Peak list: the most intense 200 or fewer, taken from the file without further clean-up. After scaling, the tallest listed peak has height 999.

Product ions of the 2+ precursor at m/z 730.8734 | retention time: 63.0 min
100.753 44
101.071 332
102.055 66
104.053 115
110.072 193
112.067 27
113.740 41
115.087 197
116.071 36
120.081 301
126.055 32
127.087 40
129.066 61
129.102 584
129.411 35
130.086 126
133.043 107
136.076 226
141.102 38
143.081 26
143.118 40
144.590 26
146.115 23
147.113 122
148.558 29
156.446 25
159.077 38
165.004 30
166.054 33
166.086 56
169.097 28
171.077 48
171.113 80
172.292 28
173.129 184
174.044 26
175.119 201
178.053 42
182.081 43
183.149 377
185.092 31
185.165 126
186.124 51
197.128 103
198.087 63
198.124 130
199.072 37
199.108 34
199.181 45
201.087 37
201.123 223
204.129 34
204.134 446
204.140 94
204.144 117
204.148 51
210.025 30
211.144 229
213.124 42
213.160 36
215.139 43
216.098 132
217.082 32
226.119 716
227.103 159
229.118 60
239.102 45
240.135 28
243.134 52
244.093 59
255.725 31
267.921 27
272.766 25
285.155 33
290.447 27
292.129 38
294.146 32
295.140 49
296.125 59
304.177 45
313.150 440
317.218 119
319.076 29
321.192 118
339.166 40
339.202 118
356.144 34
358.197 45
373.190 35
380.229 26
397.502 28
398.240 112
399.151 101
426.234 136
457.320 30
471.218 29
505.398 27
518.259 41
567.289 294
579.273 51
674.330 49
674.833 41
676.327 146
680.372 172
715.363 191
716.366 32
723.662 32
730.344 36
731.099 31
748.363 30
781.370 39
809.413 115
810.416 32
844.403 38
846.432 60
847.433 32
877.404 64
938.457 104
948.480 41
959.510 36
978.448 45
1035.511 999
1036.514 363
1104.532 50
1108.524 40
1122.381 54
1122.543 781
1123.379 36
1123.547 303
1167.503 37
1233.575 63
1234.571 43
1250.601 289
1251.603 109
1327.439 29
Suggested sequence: LPQSPEEIGTSFR
Est. probability: 99%
Elemental formula: C64H101N17O22
Calculated monoisotopic mass: 1459.7307 Da
Precursor mass error: +1.1 ppm
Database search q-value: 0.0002
Measured neutral mass: 1459.732 Da
Order not shown by the fragments: G9-F12
Fragment assignments: imm(Q) = 101.071, imm(E) = 102.055, imm(F) = 120.081, y1 = 175.119, a2 = 183.149, b2 = 211.144, PQS-H2O internal = 295.140, y2-H2O = 304.177, PQS internal = 313.150, b3-H2O = 321.192, b3 = 339.202, PEE internal = 356.144, a4 = 398.240, b4 = 426.234, y9++ = 518.259, y5 = 567.289, y12++ = 674.330, y12++ M+1 = 674.833, y6 = 680.372, b7 = 781.370, y7 = 809.413, y7 M+1 = 810.416, y8 = 938.457, y9 = 1035.511, y9 M+1 = 1036.514, y10-H2O = 1104.532, y10 = 1122.543, y10 M+1 = 1123.547, y11-NH3 = 1233.575, y11-NH3 M+1 = 1234.571, y11 = 1250.601, y11 M+1 = 1251.603

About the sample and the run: Peptides were generated by digestion with trypsin. Which instrument? Q Exactive.